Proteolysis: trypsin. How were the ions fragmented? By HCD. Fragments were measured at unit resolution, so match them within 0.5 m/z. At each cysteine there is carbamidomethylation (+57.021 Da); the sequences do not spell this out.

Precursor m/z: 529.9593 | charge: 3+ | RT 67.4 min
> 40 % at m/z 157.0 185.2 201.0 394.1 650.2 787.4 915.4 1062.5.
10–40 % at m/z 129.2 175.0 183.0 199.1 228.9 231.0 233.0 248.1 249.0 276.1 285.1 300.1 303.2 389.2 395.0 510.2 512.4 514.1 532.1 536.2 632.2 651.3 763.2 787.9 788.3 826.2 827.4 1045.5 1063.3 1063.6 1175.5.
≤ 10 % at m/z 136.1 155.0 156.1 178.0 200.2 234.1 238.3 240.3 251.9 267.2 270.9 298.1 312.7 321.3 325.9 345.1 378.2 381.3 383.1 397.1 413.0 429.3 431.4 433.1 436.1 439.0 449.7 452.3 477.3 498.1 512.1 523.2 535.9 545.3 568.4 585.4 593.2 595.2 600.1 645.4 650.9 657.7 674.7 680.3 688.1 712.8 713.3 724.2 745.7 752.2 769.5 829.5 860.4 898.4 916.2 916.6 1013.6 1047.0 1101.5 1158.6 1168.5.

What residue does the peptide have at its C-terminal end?
R, arginine.

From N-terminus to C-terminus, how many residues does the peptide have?
Its length is 13 residues.

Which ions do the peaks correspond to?
175.0	y1 +R
276.1	y2 +T
389.2	y3 +L
536.2	y4 +F
650.2	y5 +N
787.4	y6 +H
394.1	y6(2+)
915.4	y7 +Q
1062.5	y8 +F
1175.5	y9 +I
680.3	y11(2+) +AL
228.9	b2 +VE
300.1	b3 +A
157.0	y1-H2O
898.4	y7-NH3
201.0	a2
916.2	y7 isotope

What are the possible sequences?
VEALIFQHNFLTR (confidence 0.99)

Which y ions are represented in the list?
y1, y2, y3, y4, y5, y6, y7, y8, y9 and y11.